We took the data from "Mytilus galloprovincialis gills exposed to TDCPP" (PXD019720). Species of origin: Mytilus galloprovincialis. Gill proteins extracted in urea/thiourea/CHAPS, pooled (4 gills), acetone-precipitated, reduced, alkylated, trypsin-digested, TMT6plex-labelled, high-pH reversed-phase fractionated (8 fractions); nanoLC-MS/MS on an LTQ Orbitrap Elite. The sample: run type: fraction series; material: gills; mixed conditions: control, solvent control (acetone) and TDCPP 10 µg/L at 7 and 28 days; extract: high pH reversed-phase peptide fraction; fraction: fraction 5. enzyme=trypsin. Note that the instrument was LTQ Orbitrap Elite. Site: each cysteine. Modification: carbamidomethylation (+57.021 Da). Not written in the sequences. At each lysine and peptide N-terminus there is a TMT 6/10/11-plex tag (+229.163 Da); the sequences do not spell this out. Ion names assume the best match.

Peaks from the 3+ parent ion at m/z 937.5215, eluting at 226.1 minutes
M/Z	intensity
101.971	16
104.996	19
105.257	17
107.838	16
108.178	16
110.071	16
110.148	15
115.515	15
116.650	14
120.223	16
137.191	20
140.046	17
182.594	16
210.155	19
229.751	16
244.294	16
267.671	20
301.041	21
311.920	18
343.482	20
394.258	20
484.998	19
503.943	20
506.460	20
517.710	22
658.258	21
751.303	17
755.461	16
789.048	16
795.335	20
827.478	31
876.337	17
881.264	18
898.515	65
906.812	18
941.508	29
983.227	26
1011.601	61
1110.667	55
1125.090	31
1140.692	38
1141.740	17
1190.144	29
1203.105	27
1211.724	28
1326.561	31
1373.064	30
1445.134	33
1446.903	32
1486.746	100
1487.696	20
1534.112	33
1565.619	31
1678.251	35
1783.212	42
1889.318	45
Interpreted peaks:
b6: 827.478
b7: 898.515
y8: 941.508
b8: 1011.601
b9: 1110.667
y13: 1486.746
Suggested sequence: IQGALDALVLTPATFEPAQIEEVR
Posterior probability: 0.90
Modifications: only the fixed ones
Molecular formula: C124[13C]4H209N30[15N]O39
Precursor mass error: -0.1 ppm
Backbone bonds with an ion: 6 of 23
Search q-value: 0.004
Protein match: Interleukin enhancer-binding factor 2 (MGAL_10B013438, A0A8B6HEK0)
Protein's organism: Mytilus galloprovincialis
Order not shown by the fragments: I1-D6, L10-T11, P12-E16, P17-R24